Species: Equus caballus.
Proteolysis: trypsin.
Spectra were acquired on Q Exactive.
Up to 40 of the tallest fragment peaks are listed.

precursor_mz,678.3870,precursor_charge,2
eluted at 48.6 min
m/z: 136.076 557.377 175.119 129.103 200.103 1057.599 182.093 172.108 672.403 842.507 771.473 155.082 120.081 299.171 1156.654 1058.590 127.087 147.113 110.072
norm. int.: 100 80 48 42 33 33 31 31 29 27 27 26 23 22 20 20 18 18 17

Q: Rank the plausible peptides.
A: QAVNTAVDGVIIR [99%]

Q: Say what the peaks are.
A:
- y5, 557.38
- y1, 175.12
- b2, 200.10
- y10, 1057.60
- b2-H2O, 182.09
- a2, 172.11
- y6, 672.40
- y8, 842.51
- y7, 771.47
- b3, 299.17

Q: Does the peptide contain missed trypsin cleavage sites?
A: Missed sites: 0.